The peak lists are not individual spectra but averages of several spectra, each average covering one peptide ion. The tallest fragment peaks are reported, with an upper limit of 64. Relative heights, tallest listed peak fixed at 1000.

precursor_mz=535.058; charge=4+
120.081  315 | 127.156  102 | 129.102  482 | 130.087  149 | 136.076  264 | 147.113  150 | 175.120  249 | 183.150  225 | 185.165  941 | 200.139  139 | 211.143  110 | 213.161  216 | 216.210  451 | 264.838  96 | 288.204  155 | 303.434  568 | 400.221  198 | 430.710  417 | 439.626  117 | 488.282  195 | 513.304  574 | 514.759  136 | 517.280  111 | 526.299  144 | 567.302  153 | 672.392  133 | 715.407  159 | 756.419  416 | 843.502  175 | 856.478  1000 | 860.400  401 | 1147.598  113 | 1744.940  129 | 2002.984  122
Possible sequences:
  KGDVIIGANQQAVKNIAELR - 90%
Modifications: none
Calculated mass: 2136.2015 Da
Share of listed intensity explained: 23%
Bonds covered: 8 of 19
Species: Escherichia coli
Residues whose order the peaks leave open: K1-V4, G7-V13, N15-I16, A17-E18
Identified fragments:
175.120,y1
288.204,y2
400.221,b4
488.282,y4
513.304,b5
715.407,y6
756.419,y14²⁺
843.502,y7

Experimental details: The origin of the sample is Escherichia coli. Frag. method: HCD.